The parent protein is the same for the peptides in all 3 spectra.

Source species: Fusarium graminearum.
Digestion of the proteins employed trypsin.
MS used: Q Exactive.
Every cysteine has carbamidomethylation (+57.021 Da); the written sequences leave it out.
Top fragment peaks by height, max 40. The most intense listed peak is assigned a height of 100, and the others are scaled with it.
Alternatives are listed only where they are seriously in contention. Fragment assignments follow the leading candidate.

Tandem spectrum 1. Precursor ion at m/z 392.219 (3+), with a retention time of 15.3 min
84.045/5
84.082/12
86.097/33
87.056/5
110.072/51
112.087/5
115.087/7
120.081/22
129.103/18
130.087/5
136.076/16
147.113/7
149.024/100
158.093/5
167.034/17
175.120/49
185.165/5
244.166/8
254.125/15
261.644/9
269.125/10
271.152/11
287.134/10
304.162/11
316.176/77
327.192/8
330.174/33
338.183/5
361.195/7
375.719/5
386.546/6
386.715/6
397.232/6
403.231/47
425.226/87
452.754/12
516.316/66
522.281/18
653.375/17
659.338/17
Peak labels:
* 175.120 = y1+ +R
* 304.162 = y2+ +E
* 403.231 = y3+ +V
* 516.316 = y4+ +L
* 653.375 = y5+ +H
* 327.192 = y5++
* 375.719 = y6++ +P
* 452.754 = y8++ +PG
* 271.152 = b2+ +NR
* 425.226 = b4+ +PG
* 522.281 = b5+ +P
* 261.644 = b5++
* 659.338 = b6+ +H
* 330.174 = b6++
* 386.715 = b7++ +L
* 158.093 = y1-NH3+
* 287.134 = y2-NH3+
* 254.125 = b2-NH3+
* 87.056 = a1+
* 397.232 = a4+
* 386.546 = p-NH3+++
* 84.045 = imm. E-H2O
* 86.097 = imm. L/I
* 110.072 = imm. H
* 112.087 = imm. R-NH3
Matches:
1) NRPGPHLVER | 0.99

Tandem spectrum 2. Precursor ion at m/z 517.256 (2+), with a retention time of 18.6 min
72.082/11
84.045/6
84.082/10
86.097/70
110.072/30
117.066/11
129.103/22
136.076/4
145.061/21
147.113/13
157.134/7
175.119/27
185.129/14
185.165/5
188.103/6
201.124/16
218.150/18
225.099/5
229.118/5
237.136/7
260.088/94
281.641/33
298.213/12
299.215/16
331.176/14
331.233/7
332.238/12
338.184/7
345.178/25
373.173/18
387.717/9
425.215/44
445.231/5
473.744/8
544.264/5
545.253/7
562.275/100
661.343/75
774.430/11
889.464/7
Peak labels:
* 175.119 = y1+ +R
* 338.184 = y2+ +Y
* 425.215 = y3+ +S
* 562.275 = y4+ +H
* 281.641 = y4++
* 661.343 = y5+ +V
* 331.176 = y5++
* 774.430 = y6+ +I
* 387.717 = y6++
* 445.231 = y7++ +D
* 473.744 = y8++ +G
* 145.061 = b2+ +SG
* 260.088 = b3+ +D
* 373.173 = b4+ +I
* 544.264 = y4-H2O+
* 545.253 = y4-NH3+
* 117.066 = a2+
* 345.178 = a4+
* 201.124 = internal DI-CO
* 225.099 = internal HS
* 229.118 = internal DI
* 237.136 = internal VH
* 72.082 = imm. V
* 86.097 = imm. L/I
* 110.072 = imm. H
* 136.076 = imm. Y
Matches:
1) SGDIVHSYR | 0.99

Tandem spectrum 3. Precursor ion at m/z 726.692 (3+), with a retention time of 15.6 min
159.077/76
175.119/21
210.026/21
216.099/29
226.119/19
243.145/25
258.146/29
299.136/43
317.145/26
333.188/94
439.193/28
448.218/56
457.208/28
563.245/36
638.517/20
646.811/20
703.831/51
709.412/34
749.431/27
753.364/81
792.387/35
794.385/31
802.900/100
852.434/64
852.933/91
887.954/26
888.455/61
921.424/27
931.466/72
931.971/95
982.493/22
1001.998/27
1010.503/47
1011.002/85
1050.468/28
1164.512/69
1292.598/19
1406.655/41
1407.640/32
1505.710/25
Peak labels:
* 175.119 = y1+ +R
* 333.188 = y3+ +GT
* 448.218 = y4+ +D
* 563.245 = y5+ +D
* 792.387 = y7+ +TK
* 921.424 = y8+ +E
* 1050.468 = y9+ +E
* 1164.512 = y10+ +N
* 1292.598 = y11+ +K
* 646.811 = y11++
* 1406.655 = y12+ +N
* 703.831 = y12++
* 1505.710 = y13+ +V
* 753.364 = y13++
* 802.900 = y14++ +V
* 852.434 = y15++ +V
* 887.954 = y16++ +A
* 931.466 = y17++ +S
* 1010.503 = y19++ +GT
* 159.077 = b2+ +SA
* 216.099 = b3+ +G
* 317.145 = b4+ +T
* 794.385 = y14-NH3++
* 1001.998 = y19-NH3++
* 299.136 = b4-H2O+
* 457.208 = b6-H2O+
* 243.145 = internal NK
* 258.146 = internal SAV
* 852.933 = y15++ M+1
* 931.971 = y17++ M+1
* 1011.002 = y19++ M+1
Matches:
1) SAGTSAVVVNKNEETKDDGTR | 0.99

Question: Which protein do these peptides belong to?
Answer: Large ribosomal subunit protein uL2m (FUG_LOCUS580563, A0A2H3FU39, Gibberella zeae).

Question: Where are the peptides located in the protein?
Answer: NRPGPHLVER (124-133), SGDIVHSYR (166-174), SAGTSAVVVNKNEETKDDGTR (232-252).

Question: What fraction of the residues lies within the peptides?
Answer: Covered residues: 40/372 (11%).